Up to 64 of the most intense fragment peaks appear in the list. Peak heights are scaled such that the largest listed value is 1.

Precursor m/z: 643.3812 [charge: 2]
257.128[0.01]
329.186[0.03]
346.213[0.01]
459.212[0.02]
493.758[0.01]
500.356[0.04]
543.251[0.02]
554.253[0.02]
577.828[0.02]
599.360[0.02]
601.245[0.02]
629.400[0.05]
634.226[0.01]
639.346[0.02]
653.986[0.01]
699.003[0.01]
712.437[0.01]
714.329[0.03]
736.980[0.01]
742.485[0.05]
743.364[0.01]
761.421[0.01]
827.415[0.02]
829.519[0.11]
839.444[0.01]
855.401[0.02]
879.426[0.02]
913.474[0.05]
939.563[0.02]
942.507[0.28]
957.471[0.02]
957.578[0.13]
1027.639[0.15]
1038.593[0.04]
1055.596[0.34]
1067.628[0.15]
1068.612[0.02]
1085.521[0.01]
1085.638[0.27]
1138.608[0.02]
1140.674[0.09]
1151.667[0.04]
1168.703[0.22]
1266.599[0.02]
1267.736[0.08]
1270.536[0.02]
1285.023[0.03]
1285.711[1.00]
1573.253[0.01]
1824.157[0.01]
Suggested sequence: SIQQSIERLLV
Posterior probability: 0.99
Precursor error: +6.0 ppm
Neutral mass: 1284.748 Da
Order not shown by the fragments: S1-I2, L10-V11
Matched peaks: 500.356 is y4, 629.400 is y5, 742.485 is y6, 829.519 is y7, 957.578 is y8, 1085.638 is y9, 329.186 is b3, 942.507 is b8, 1055.596 is b9, 939.563 is y8-H2O, 1067.628 is y9-H2O, 1068.612 is y9-NH3, 639.346 is b6-H2O, 1151.667 is b10-NH3, 257.128 is int. QQ

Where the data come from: The material is from Homo sapiens. Sample details: material: pancreatic islets; clinical group: non-diabetic donor; treatment: none (untreated); extract: HLA class I-bound peptides (W6/32 immunoprecipitation). Which protease was used? None; the peptides were measured undigested. Data were collected on timsTOF SCP.